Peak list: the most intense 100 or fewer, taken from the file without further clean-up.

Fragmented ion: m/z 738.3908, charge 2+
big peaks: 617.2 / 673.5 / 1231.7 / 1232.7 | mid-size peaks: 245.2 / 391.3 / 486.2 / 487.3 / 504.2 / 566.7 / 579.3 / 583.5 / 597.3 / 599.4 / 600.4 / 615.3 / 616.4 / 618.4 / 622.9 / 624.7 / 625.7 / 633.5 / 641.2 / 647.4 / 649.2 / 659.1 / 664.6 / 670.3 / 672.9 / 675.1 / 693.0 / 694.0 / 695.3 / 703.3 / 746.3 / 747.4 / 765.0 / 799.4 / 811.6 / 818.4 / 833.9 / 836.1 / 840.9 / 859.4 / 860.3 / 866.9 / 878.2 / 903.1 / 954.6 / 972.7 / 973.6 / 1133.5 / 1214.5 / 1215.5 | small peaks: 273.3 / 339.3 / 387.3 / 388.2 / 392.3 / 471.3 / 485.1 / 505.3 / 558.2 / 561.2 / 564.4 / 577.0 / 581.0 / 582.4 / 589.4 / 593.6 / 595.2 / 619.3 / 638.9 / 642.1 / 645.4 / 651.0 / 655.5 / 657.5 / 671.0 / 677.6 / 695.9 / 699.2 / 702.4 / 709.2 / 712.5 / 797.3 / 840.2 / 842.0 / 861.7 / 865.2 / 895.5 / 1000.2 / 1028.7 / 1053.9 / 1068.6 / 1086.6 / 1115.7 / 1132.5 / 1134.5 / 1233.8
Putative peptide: DFQLLENNSAVLL, near certain, 99%
Molecular formula: C66H106N16O22
Calculated mass: 1474.7668 Da
Mass error: +0.2 ppm
Cleavages seen: 7 of 12
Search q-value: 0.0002
Protein match: Pentafunctional AROM polypeptide (aro1, Q9P7R0)
Taxon: Schizosaccharomyces pombe
Neutral mass: 1474.767 Da
Stretches of unproven order: D1-Q3, N8-A10
Ion assignments: 617.2 (b5), 1231.7 (b11), 860.3 (b7), 746.3 (b6), 859.4 (y8), 245.2 (y2), 616.4 (y6), 599.4 (b5-H2O or y6-NH3), 486.2 (b4-H2O), 504.2 (b4), 1214.5 (b11-NH3), 391.3 (b3), 589.4 (a5), 1068.6 (y10-NH3), 712.5 (y7-H2O), 1132.5 (b10)

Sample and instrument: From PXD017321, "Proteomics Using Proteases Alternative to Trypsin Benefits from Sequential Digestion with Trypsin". The sample material stems from Schizosaccharomyces pombe OY26. Experimental condition: strain: oy26; material: whole cell lysate; extract: in-gel digest with AspN. Digestion was done with Asp-N. Spectra were acquired by CID fragmentation; the instrument was LTQ Orbitrap Elite. Fragments were measured at unit resolution, so match them within 0.5 m/z.